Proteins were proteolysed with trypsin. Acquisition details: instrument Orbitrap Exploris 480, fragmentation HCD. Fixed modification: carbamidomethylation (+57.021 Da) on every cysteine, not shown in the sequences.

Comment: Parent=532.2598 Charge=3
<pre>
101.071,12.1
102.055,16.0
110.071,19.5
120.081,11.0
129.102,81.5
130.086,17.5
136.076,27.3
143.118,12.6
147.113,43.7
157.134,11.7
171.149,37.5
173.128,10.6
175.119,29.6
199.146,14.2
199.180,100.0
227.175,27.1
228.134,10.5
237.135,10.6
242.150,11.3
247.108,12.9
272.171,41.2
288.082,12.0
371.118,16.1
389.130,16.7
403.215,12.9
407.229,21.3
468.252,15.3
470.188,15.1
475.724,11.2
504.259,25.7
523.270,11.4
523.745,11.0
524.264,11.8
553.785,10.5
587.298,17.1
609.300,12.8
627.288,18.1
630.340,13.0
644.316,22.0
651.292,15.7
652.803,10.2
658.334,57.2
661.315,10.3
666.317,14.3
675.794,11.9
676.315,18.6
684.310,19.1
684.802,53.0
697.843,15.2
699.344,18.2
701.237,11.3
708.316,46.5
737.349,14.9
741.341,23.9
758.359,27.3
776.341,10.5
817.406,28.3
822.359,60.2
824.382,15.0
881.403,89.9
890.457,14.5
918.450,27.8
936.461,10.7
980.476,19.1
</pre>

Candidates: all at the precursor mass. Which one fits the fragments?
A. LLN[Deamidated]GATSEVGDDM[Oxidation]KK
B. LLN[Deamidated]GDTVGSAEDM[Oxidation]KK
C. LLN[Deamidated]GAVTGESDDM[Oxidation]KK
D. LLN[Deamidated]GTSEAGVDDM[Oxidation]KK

Choice B (LLN[Deamidated]GDTVGSAEDM[Oxidation]KK).

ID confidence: almost certain, 98%
Peak assignments:
199.180: a2
881.403: y8
129.102: y1-H2O
684.802: y13^2
147.113: y1
817.406: y8-CH4SO
227.175: b2
741.341: y14^2
980.476: y9
627.288: y12^2
130.086: y1-NH3
389.130: internal-N[Deamidated]GDT
102.055: E immonium
824.382: y7
737.349: y6
666.317: y5
288.082: internal-N[Deamidated]GD
675.794: y13-H2O^2
652.803: y13-CH4SO^2